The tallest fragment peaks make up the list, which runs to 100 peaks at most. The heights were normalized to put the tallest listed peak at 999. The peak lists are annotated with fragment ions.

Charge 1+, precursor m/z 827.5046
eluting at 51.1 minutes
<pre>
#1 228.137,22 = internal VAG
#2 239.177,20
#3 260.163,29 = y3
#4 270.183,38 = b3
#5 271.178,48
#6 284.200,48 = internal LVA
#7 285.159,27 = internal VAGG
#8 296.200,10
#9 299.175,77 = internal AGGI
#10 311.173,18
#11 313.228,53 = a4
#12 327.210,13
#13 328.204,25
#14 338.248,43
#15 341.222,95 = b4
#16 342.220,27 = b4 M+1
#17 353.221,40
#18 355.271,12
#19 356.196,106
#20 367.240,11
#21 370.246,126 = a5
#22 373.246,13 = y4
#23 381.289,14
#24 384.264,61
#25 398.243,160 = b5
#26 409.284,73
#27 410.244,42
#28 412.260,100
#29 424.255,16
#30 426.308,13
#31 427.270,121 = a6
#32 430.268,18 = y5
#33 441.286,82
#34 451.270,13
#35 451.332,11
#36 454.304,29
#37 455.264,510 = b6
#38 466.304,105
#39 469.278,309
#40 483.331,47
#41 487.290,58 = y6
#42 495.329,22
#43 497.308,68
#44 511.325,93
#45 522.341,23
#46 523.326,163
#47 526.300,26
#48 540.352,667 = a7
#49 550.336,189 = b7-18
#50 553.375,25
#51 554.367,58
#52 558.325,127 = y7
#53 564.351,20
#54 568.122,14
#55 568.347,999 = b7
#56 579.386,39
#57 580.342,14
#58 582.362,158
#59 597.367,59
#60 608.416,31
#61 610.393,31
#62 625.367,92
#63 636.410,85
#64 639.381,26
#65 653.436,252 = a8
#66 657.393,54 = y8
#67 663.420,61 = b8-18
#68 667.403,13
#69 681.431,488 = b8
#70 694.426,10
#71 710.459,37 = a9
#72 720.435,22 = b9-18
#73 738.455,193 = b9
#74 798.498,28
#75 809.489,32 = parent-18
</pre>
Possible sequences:
1) GLVAGGIIGA (almost certain, 99%)
Mods: none
Precursor mass error: +7.3 ppm
Matched intensity: 66%
Bonds covered: 8 of 9
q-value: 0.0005
Observed mass: 826.497 Da
Order taken from the database: G1-L2

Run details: Sample: Homo sapiens. Recorded for this sample: material: pancreatic islets; clinical group: non-diabetic donor; treatment: none (untreated); extract: HLA class I-bound peptides (W6/32 immunoprecipitation). The peptides were not produced by a protease digestion step. The experiment used timsTOF SCP as its mass spectrometer.